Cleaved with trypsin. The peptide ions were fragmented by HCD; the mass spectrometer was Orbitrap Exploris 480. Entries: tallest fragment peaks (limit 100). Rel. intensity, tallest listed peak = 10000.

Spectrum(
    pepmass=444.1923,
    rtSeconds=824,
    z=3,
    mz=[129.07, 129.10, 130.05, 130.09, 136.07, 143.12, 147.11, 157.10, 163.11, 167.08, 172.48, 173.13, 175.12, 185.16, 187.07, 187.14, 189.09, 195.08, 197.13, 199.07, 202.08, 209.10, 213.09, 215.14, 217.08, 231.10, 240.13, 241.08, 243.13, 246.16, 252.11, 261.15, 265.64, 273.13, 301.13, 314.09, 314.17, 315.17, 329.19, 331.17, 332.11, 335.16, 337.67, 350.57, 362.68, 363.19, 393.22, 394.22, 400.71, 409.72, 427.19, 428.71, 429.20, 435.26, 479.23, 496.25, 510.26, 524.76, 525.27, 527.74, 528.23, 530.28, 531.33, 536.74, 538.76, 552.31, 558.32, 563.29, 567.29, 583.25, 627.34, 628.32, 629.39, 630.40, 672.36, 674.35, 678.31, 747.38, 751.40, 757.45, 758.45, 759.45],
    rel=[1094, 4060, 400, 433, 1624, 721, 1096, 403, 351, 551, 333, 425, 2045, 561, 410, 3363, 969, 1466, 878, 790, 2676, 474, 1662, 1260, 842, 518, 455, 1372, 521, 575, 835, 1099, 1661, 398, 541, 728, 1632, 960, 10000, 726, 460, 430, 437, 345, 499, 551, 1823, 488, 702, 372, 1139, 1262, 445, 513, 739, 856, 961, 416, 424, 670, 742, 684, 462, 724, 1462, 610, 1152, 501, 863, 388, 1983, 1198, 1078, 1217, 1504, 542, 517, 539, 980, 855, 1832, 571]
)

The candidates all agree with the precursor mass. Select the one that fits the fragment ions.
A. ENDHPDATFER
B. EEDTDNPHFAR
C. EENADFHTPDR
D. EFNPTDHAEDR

Best fit: B
Matching b and y ions: 1 for A, 10 for B, 2 for C and 2 for D.

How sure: 0.99
Peak identities: y1 = 175.12; a2 = 231.10; b2-H2O = 241.08; y2 = 246.16; y4^2 = 265.64; y5^2 = 314.17; y6-NH3^2 = 362.68; y3 = 393.22; y7^2 = 428.71; y8^2 = 479.23; y9-H2O^2 = 527.74; y9-NH3^2 = 528.23; y4 = 530.28; y9^2 = 536.74; y5 = 627.34